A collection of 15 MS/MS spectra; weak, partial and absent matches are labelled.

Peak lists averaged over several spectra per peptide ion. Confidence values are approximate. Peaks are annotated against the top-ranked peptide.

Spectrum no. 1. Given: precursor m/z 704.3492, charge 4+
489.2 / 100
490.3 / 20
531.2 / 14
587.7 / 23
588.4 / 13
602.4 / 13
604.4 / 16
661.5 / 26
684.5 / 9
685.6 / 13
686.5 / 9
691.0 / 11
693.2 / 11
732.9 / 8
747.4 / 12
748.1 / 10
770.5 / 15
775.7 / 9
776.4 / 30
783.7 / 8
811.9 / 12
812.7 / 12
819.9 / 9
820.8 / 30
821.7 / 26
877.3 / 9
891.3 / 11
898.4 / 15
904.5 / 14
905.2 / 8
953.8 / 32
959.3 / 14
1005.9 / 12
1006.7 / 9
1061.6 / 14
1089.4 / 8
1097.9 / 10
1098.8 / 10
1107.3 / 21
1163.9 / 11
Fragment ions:
ion	m/z
y4	489.2
y5 +I	602.4
y7 +SW(ox)	891.3
y13^2+	747.4
y14^2+ +F	820.8
y15^2+ +L	877.3
y16^2+ +Y	959.3
b5	898.4
b6 +Y	1061.6
b10^2+	783.7
b15^2+	1005.9
b16^2+ +W(ox)	1107.3
b17^2+ +I	1163.9
b14-H2O^2+	953.8
b11^2+ or y14-H2O^2+	811.9
y4 M+1	490.3
Rank 1: (itraq8)-YFSPVYLFDEGSTISW(ox)IPC(cam)GR (probable, 90%)
Protein match: Phosphoribulokinase, chloroplastic (At1g32060, P25697)
Position in protein: 271-291
Organism: Arabidopsis thaliana
Residues the ladder does not order: Y1-V5, D9-E10, G11-I14, P18-R21

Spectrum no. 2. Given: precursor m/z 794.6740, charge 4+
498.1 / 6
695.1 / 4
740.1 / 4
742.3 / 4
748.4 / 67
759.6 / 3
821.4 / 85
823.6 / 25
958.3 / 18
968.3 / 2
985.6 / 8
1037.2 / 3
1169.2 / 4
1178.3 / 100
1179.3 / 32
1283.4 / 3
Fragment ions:
ion	m/z
y4	821.4
b9^2+	695.1
b11^2+ +AW	823.6
b18^2+	1178.3
b20^2+ +PL	1283.4
b18-H2O^2+	1169.2
Rank 1: (itraq8)-RC(cam)EEAIPLDAWVPADDVLPLC(cam)K(itraq8) (uncertain, 60%)

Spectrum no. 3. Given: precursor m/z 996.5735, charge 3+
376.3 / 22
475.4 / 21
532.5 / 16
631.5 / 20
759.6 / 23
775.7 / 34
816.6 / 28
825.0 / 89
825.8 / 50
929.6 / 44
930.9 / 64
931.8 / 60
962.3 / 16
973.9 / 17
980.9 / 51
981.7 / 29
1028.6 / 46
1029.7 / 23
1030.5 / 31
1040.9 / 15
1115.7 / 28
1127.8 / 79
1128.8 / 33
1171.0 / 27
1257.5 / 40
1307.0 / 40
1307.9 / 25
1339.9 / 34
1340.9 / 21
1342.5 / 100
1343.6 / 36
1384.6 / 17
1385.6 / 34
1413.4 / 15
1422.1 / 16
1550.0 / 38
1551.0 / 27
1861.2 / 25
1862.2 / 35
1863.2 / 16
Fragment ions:
ion	m/z
y10	1550.0
y10^2+	775.7
y13 +PDV	1861.2
y13^2+	930.9
y15^2+ +VV	1030.5
y20^2+	1257.5
y21^2+ +V	1307.0
b1 +(itraq8)-A	376.3
b2 +V	475.4
b3 +G	532.5
b4 +V	631.5
b5 +Q	759.6
b6 +G	816.6
b7 +L	929.6
b8 +V	1028.6
b9 +V	1127.8
y11^2+ or b14^2+	825.0
y14^2+ or y5	980.9
y8 or b11	1339.9
b8 M+1	1029.7
b9 M+1	1128.8
y10 M+1	1551.0
y13 M+1	1862.2
Rank 1: (itraq8)-AVGVQGLVVPDVPLEETEMLRK(itraq8) (secure, 99%)
Protein match: Tryptophan synthase alpha chain, chloroplastic (TSA1, Q42529)
Position in protein: 166-187
Organism: Arabidopsis thaliana
Residues the ladder does not order: P10-V12, P13-K22

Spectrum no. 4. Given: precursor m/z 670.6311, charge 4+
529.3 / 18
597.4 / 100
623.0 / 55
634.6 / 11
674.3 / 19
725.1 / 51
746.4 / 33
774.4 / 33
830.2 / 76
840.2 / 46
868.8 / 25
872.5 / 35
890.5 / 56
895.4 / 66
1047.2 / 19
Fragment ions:
ion	m/z
y8	890.5
b9^2+	774.4
b11^2+ +EI	895.4
b10-H2O^2+	830.2
Rank 1: (itraq8)-EK(itraq8)IPAEIASEIETAVSDLR (uncertain, 60%)

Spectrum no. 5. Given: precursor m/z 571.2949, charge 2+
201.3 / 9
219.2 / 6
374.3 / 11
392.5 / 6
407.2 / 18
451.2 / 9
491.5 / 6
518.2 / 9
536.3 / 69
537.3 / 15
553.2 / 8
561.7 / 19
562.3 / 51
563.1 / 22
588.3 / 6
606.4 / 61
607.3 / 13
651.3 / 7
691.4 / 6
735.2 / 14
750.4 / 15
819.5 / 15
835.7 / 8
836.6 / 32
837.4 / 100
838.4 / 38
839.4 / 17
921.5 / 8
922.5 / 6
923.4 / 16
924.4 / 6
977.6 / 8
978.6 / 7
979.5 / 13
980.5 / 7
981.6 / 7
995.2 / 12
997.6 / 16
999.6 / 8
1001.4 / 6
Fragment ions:
ion	m/z
y3 +TMR	407.2
y4 +E	536.3
y5 +D	651.3
y6 +V	750.4
b1 +(itraq8)-S	392.5
b2 +V	491.5
b3 +D	606.4
b5 +ET	836.6
y4-H2O	518.2
b3-H2O	588.3
parent-H2O^2+	562.3
y4 M+1	537.3
b3 M+1	607.3
Rank 1: (itraq8)-SVDETMR (secure, 99%)
Residues the ladder does not order: M6-R7

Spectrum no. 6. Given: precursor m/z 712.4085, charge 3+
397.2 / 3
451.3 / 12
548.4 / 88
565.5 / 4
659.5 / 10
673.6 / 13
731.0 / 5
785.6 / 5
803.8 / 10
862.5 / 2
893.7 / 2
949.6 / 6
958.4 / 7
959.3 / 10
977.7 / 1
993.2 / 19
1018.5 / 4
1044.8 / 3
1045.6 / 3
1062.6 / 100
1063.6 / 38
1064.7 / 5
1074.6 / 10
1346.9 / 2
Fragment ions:
ion	m/z
y1 +K(itraq8)	451.3
y2 +P	548.4
b5	862.5
b6 +S	949.6
b7 +L	1062.6
b9^2+ +PW	673.6
y3-H2O	659.5
b7-H2O	1044.8
b7 M+1	1063.6
Rank 1: (itraq8)-GWLNSSLPWIEPK(itraq8) (probable, 90%)
Protein match: Rhodanese-like domain-containing protein 4, chloroplastic (STR4, Q9M158)
Position in protein: 240-252
Organism: Arabidopsis thaliana
Residues the ladder does not order: G1-S5, P8-W9, I10-E11

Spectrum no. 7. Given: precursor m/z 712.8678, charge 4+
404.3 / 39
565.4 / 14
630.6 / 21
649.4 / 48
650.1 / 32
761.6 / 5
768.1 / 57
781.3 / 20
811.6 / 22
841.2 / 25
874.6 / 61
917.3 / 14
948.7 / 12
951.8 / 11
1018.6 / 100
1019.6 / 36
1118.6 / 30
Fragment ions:
ion	m/z
y10-H2O^2+	649.4
Rank 1: (itraq8)-DLGINDEVM(ox)LLSDGNGEFTGK(itraq8) (uncertain, 60%)

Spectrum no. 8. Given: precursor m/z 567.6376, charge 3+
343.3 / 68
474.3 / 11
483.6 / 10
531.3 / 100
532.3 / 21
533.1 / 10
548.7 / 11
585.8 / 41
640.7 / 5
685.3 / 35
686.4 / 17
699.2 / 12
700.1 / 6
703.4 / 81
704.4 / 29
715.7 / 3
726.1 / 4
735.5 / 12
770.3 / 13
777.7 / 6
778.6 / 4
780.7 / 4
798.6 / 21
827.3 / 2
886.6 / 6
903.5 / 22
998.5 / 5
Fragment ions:
ion	m/z
y5	474.3
y6 +G	531.3
y8 +AT	703.4
y10 +SL	903.5
b4	685.3
b4^2+	343.3
b5 +L	798.6
b9^2+	585.8
b13^2+	735.5
y6 M+1	532.3
b4 M+1	686.4
y8 M+1	704.4
Rank 1: (itraq8)-GGHELSLATGNAGGR (probable, 90%)
Protein match: Superoxide dismutase [Cu-Zn] 1 (CSD1, P24704)
Position in protein: 128-142
Organism: Arabidopsis thaliana
Residues the ladder does not order: G1-E4, S6-L7, A8-T9, N11-G13, G14-R15

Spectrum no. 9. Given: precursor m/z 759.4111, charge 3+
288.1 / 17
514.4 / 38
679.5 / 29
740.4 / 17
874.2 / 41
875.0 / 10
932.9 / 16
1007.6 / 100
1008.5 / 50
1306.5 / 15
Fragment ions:
ion	m/z
y2 +LR	288.1
y8	1007.6
y11 +GEI	1306.5
b8^2+	514.4
b14^2+ or y16^2+	874.2
y8 M+1	1008.5
Rank 1: (itraq8)-HSLLGASGEISDFQEILR (probable, 90%)
Protein match: Proteasome subunit beta type-4 (PBG1, Q7DLR9)
Position in protein: 71-88
Organism: Arabidopsis thaliana
Residues the ladder does not order: H1-S7, E9-I10, S11-I16, L17-R18

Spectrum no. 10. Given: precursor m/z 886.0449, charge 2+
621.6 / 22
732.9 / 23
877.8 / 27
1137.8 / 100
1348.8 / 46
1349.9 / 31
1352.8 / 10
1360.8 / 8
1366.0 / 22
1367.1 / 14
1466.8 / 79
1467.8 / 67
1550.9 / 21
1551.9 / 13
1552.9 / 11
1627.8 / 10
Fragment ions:
ion	m/z
y7	1137.8
y9 +LD	1366.0
y9-NH3	1348.8
y9-NH3 M+1	1349.9
y9 M+1	1367.1
Rank 1: (itraq8)-TLDVPIYITK(itraq8) (uncertain, 60%)

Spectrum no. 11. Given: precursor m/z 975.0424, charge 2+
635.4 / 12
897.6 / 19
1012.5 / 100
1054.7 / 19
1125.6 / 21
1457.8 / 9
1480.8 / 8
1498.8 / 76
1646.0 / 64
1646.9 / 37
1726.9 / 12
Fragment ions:
ion	m/z
b3 +(itraq8)-GLC(cam)	635.4
b8	1125.6
b11 +FII	1498.8
y10-NH3	1457.8
b11-H2O	1480.8
Rank 1: (itraq8)-GLC(cam)GGFNN(deam)FIIK(itraq8) (favoured, 70%); (itraq8)-GLC(cam)GGFN(deam)NFIIK(itraq8) (outside chance, 20%)
Protein match: ATP synthase gamma chain 1, chloroplastic (ATPC1, Q01908)
Position in protein: 137-148
Organism: Arabidopsis thaliana

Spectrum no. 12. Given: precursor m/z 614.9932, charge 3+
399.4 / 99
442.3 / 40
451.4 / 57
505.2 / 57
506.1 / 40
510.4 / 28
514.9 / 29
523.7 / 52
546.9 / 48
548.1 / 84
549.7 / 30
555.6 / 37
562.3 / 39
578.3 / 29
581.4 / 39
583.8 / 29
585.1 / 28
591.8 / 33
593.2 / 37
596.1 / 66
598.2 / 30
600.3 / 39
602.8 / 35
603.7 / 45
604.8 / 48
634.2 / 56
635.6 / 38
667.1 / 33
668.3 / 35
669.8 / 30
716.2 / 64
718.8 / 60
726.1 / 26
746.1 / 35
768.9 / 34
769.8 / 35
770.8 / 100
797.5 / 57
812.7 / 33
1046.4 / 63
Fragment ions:
ion	m/z
y4	505.2
y5 +E	634.2
y9	1046.4
y9^2+	523.7
b1 +(itraq8)-H	442.3
b4 +LLE	797.5
b4^2+	399.4
b9^2+	669.8
y9-H2O^2+	514.9
Rank 1: (itraq8)-HLLEPDTVEWSGR (outside chance, 35%); (itraq8)-HLLEPDTVQ(deam)W(ox)AGR (outside chance, 25%)

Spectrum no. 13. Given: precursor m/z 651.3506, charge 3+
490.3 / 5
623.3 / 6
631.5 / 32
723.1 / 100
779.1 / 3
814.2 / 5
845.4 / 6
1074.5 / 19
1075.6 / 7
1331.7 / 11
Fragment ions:
ion	m/z
b7	1074.5
b9 +WA	1331.7
b10^2+ +L	723.1
y2-H2O	490.3
b7 M+1	1075.6
Rank 1: (itraq8)-AYFDSADWALGK(itraq8) (uncertain, 60%)

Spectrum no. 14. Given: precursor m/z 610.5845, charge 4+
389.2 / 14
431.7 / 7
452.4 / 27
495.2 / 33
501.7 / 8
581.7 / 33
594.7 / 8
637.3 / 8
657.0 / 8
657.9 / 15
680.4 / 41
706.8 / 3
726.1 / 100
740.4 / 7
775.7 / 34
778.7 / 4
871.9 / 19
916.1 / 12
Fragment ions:
ion	m/z
y10^2+	726.1
y11^2+ +V	775.7
b1 +(itraq8)-M(ox)	452.4
b3 +ID	680.4
b4^2+ +P	389.2
b6^2+ +LV	495.2
b13^2+	916.1
y13-H2O^2+ or y13-NH3^2+	871.9
Rank 1: (itraq8)-M(ox)IDPLVNDLAQHYTGK(itraq8) (probable, 90%)
Protein match: Thioredoxin M2, chloroplastic (TRXM2, Q9SEU8)
Position in protein: 115-130
Organism: Arabidopsis thaliana
Residues the ladder does not order: I2-D3, N7-Y13, T14-K16

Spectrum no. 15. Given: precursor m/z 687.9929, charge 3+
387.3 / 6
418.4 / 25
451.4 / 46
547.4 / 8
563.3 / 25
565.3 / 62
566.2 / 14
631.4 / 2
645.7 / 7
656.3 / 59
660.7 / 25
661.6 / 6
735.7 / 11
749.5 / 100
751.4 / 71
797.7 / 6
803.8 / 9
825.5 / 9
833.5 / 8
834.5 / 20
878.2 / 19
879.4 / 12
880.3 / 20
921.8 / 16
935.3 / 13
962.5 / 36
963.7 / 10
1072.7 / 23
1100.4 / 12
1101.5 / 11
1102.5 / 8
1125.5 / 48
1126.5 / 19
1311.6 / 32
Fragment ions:
ion	m/z
y4	565.3
y5 +W	751.4
y7 +YW	1100.4
y10^2+ +LQE	735.7
b5	833.5
b6 +E	962.5
b7 +Y	1125.5
b7^2+	563.3
b8 +W	1311.6
b8^2+	656.3
b9^2+ +W	749.5
b11^2+ +C(cam)T	880.3
y3-H2O	387.3
b12-H2O^2+	935.3
y4 M+1	566.2
b6 M+1	963.7
y7 M+1	1101.5
b7 M+1	1126.5
Rank 1: (itraq8)-GETLQEYWWC(cam)TER (secure, 99%)
Residues the ladder does not order: G1-T3, L4-Q5, C10-T11, E12-R13

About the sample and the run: Sample from Arabidopsis thaliana. Precursors were fragmented using CID. Fragments were measured at unit resolution, so match them within 0.5 m/z.